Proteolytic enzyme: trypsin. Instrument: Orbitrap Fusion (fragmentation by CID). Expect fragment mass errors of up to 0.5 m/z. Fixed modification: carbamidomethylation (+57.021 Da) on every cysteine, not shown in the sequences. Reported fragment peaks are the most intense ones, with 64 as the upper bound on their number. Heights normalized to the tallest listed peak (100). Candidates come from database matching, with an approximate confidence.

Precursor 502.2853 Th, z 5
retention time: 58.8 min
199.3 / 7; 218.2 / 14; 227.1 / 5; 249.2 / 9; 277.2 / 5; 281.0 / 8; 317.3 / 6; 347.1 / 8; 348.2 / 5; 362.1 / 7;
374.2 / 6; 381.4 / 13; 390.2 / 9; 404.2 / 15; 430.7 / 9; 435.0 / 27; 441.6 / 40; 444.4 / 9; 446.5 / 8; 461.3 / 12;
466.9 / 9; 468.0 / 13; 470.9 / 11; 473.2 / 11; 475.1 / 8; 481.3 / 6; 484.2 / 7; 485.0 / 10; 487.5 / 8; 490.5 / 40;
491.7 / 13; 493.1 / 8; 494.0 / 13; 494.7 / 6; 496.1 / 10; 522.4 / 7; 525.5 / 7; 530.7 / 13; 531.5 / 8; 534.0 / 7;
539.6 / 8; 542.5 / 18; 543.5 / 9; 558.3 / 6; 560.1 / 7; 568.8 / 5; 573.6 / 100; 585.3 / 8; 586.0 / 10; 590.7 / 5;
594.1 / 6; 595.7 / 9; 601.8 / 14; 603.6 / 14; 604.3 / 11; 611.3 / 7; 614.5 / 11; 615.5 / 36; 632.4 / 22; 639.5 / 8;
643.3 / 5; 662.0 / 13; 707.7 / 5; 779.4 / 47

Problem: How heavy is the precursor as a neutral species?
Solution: With 1.00728 as the proton mass, (m/z − 1.00728) × 5 = 2506.390 Da.

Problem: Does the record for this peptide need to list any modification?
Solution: Negative.

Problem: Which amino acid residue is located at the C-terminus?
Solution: Lysine, i.e. K.

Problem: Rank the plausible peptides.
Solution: {"GIDKATHAIVAELKSLAKPCADAK": "99%"}

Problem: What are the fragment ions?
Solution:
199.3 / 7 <?>; 218.2 / 14 <y2>; 227.1 / 5 <?>; 249.2 / 9 <?>; 277.2 / 5 <?>; 281.0 / 8 <?>; 317.3 / 6 <?>; 347.1 / 8 <?>; 348.2 / 5 <?>; 362.1 / 7 <?>;
374.2 / 6 <?>; 381.4 / 13 <?>; 390.2 / 9 <?>; 404.2 / 15 <y4>; 430.7 / 9 <?>; 435.0 / 27 <?>; 441.6 / 40 <?>; 444.4 / 9 <?>; 446.5 / 8 <?>; 461.3 / 12 <?>;
466.9 / 9 <?>; 468.0 / 13 <?>; 470.9 / 11 <?>; 473.2 / 11 <?>; 475.1 / 8 <?>; 481.3 / 6 <?>; 484.2 / 7 <?>; 485.0 / 10 <?>; 487.5 / 8 <?>; 490.5 / 40 <?>;
491.7 / 13 <?>; 493.1 / 8 <?>; 494.0 / 13 <?>; 494.7 / 6 <?>; 496.1 / 10 <?>; 522.4 / 7 <?>; 525.5 / 7 <?>; 530.7 / 13 <?>; 531.5 / 8 <?>; 534.0 / 7 <?>;
539.6 / 8 <?>; 542.5 / 18 <?>; 543.5 / 9 <?>; 558.3 / 6 <?>; 560.1 / 7 <?>; 568.8 / 5 <?>; 573.6 / 100 <b17^3>; 585.3 / 8 <?>; 586.0 / 10 <?>; 590.7 / 5 <?>;
594.1 / 6 <?>; 595.7 / 9 <?>; 601.8 / 14 <?>; 603.6 / 14 <?>; 604.3 / 11 <?>; 611.3 / 7 <?>; 614.5 / 11 <?>; 615.5 / 36 <?>; 632.4 / 22 <?>; 639.5 / 8 <?>;
643.3 / 5 <?>; 662.0 / 13 <?>; 707.7 / 5 <?>; 779.4 / 47 <?>

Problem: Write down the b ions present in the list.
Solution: b17.